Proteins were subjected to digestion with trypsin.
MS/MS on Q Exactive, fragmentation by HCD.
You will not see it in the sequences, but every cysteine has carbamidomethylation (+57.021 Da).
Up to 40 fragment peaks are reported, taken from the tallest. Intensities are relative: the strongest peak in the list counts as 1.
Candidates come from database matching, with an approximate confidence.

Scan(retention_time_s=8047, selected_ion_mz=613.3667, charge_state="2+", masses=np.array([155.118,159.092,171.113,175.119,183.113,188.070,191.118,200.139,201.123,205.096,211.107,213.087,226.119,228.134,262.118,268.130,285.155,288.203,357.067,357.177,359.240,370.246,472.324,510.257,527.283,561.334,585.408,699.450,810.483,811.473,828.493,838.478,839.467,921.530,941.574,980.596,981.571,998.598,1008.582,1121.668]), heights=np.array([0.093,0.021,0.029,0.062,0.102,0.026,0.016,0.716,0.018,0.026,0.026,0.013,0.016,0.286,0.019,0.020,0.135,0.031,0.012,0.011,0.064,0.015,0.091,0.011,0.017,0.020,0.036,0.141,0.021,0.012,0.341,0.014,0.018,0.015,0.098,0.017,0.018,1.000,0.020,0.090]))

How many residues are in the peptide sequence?
11 residues in total.

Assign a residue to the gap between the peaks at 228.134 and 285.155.
Taking the difference yields 57.021, in agreement with glycine (G), residue mass 57.021.

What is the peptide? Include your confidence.
* NIGIENILALR (confidence 99%)

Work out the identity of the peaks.
175.12 -> y(1), 288.20 -> y(2), 359.24 -> y(3), 472.32 -> y(4), 585.41 -> y(5), 699.45 -> y(6), 828.49 -> y(7), 941.57 -> y(8), 998.60 -> y(9), 228.13 -> b(2), 285.16 -> b(3), 527.28 -> b(5), 810.48 -> y(7)-H2O, 811.47 -> y(7)-NH3, 980.60 -> y(9)-H2O, 981.57 -> y(9)-NH3, 211.11 -> b(2)-NH3, 268.13 -> b(3)-NH3, 510.26 -> b(5)-NH3, 200.14 -> a(2), 171.11 -> internal IG, 357.18 -> internal IEN

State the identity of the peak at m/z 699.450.
The annotation at m/z 699.450 is y(6), which stands for the last 6 residues (NILALR), charge 1+.